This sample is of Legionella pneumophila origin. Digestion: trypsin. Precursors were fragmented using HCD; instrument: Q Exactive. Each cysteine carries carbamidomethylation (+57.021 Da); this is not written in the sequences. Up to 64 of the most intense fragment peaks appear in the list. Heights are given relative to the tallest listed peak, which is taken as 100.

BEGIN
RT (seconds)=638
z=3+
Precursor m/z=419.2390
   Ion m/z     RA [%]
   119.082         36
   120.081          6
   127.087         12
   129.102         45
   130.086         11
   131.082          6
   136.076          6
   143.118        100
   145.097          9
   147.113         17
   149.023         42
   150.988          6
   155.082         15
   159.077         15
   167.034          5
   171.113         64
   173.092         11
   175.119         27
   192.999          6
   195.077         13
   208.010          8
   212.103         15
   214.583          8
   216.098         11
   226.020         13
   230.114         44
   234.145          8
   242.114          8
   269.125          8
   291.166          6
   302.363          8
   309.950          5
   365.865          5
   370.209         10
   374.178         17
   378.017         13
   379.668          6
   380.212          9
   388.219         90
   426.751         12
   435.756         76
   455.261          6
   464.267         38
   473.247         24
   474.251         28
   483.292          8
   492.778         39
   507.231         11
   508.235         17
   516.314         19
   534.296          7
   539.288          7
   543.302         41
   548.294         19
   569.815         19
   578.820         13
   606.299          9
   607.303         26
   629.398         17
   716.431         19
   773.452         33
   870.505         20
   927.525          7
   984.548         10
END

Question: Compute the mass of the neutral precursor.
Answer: The calculation (m/z − 1.00728) × 3 returns 1254.695 Da.

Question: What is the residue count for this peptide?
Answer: The peptide has 14 residues.

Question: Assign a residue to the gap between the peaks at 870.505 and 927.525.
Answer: The interval measures 57.020 and matches glycine (G), residue mass 57.021.

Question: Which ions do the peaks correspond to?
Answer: 147.113 y1 +K; 234.145 y2 +S; 291.166 y3 +G; 388.219 y4 +P; 516.314 y5 +K; 629.398 y6 +L; 716.431 y7 +S; 773.452 y8 +G; 870.505 y9 +P; 435.756 y9++; 927.525 y10 +G; 464.267 y10++; 984.548 y11 +G; 492.778 y11++; 543.302 y12++ +T; 578.820 y13++ +A; 171.113 b2 +VA; 129.102 y1-H2O; 130.086 y1-NH3; 370.209 y4-H2O; 426.751 y9-H2O++; 455.261 y10-H2O++; 534.296 y12-H2O++; 569.815 y13-H2O++; 143.118 a2; 127.087 int GP-CO; 131.082 int TG-CO; 145.097 int AT-CO; 155.082 int GP; 159.077 int TG; 173.092 int AT; 212.103 int GGP; 216.098 int TGG; 230.114 int ATG; 242.114 int PGS; 269.125 int GGPG; 483.292 int PGSLK

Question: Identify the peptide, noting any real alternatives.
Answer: VATGGPGSLKPGSK
Confidence in the match: 0.99

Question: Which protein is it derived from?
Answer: DNA-directed RNA polymerase subunit beta (rpoB, O86094), residues 998 to 1011.

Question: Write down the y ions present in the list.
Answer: y1, y2, y3, y4, y5, y6, y7, y8, y9, y10, y11, y12 and y13.